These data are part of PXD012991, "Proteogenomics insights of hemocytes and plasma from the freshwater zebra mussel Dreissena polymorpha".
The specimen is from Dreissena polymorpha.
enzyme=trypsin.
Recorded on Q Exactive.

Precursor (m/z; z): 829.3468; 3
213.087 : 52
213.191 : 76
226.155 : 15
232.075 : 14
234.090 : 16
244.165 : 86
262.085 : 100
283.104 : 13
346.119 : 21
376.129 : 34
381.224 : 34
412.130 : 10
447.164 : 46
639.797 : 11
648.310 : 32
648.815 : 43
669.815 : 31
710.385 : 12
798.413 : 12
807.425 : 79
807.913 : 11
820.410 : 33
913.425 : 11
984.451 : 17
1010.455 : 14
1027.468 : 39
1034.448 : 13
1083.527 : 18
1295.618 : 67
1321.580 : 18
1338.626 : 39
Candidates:
1) TC[Carbamidomethyl]NAC[Carbamidomethyl]ANSGPDPDVNC[Carbamidomethyl]SNK[Carbamyl]HPK 0.30
Precursor neutral mass: 2485.019 Da
Labelled peaks: internal PD at 213.09; y2-H2O at 226.16; internal AC[Carbamidomethyl] at 232.08; a2 at 234.09; y2 at 244.17; b2 at 262.09; internal C[Carbamidomethyl]NA at 346.12; b3 at 376.13; y3 at 381.22; b4 at 447.16; y11++ at 669.82; y7 at 913.43; y8-NH3 at 1010.46; y8 at 1027.47; y11-NH3 at 1321.58; y11 at 1338.63